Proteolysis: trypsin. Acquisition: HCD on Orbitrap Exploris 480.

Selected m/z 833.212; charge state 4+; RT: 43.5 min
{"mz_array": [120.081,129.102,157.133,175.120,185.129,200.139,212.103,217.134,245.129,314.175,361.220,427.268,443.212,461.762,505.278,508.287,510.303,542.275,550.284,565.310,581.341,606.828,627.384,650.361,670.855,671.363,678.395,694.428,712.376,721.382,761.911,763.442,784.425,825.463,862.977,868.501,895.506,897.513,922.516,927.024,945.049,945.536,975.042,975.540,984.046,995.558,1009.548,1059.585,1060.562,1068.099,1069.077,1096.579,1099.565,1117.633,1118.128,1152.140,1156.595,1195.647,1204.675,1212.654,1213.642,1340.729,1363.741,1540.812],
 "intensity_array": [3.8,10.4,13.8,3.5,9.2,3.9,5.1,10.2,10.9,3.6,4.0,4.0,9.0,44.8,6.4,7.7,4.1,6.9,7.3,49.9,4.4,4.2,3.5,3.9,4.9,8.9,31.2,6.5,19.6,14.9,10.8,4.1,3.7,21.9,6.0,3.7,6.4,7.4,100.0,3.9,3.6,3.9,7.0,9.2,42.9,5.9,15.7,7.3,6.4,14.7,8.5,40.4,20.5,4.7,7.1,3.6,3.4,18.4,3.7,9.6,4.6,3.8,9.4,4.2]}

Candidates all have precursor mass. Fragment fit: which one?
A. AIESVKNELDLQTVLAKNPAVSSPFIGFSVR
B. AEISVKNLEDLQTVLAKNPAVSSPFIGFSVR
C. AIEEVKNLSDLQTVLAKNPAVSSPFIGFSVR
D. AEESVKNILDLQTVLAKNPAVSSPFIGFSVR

C. b and y ions matched: 33 for A, 32 for B, 37 for C and 31 for D.

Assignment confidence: 0.99
Fragment annotation: Imm-F at 120.081, a2 at 157.133, y1 at 175.120, b2 at 185.129, AK internal at 200.139, NP internal at 212.103, PF-CO internal at 217.134, PF internal at 245.129, b3 at 314.175, y3 at 361.220, LAKN internal at 427.268, b4 at 443.212, y8 2+ at 461.762, y9 2+ at 505.278, y4 at 508.287, b5 at 542.275, b10 2+ at 550.284, y5 at 565.310, b11 2+ at 606.828, b12 2+ at 670.855, y6 at 678.395, b13-H2O 2+ at 712.376, b13 2+ at 721.382, b14-H2O 2+ at 761.911, b7 at 784.425, y7 at 825.463, b16 2+ at 862.977, y17 2+ at 895.506, b8 at 897.513, y8 at 922.516, b17 2+ at 927.024, y18 2+ at 945.049, b18-H2O 2+ at 975.042, b18-NH3 2+ at 975.540, b18 2+ at 984.046, y19 2+ at 995.558, y9 at 1009.548, y20 2+ at 1059.585, b20 2+ at 1068.099, y10 at 1096.579, b10 at 1099.565, b21 2+ at 1117.633, b21 2+ M+1 at 1118.128, b22-H2O 2+ at 1152.140, y11 at 1195.647, b23 2+ at 1204.675, b11 at 1212.654, b12 at 1340.729, y13 at 1363.741, b14 at 1540.812